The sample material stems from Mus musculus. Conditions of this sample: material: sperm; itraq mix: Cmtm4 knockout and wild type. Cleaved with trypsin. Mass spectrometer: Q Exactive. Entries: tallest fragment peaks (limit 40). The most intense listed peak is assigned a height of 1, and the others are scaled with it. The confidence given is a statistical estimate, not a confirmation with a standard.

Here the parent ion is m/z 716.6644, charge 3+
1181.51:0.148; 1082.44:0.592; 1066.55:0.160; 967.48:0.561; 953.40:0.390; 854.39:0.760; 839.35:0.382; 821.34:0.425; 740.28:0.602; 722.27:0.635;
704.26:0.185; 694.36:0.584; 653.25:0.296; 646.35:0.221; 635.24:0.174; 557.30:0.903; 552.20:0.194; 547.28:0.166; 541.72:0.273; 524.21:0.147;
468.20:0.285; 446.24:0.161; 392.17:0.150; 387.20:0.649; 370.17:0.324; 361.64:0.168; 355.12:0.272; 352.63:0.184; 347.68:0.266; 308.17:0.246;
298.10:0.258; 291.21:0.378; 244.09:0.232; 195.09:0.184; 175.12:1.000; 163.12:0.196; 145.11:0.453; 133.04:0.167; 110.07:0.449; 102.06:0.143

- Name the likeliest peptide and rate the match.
  [iTRAQ4plex]-SC[Carbamidomethyl]C[Carbamidomethyl]TSVNEVIC[Carbamidomethyl]HGIPDR
Posterior probability: 99%

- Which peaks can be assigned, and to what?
  y1+	175.12
y3+	387.20
y5+	557.30
y6+	694.36
y6++	347.68
y7+	854.39
y8+	967.48
y9+	1066.55
b2+	392.17
b3+	552.20
b4+	653.25
b5+	740.28
b6+	839.35
b7+	953.40
b8+	1082.44
b9+	1181.51
y3-NH3+	370.17
b4-H2O+	635.24
b5-H2O+	722.27
b6-H2O+	821.34
a3+	524.21
internal HG	195.09
internal NE	244.09
internal C[Carbamidomethyl]H	298.10
internal HGI	308.17
internal C[Carbamidomethyl]HG	355.12
internal IC[Carbamidomethyl]HG	468.20
immonium E	102.06
immonium H	110.07
immonium C(cam)	133.04
cleaved tag	145.11

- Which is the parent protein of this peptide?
  Methionine aminopeptidase 1 (Metap1, Q8BP48), residues 192 to 208 (shared; other genes: 1).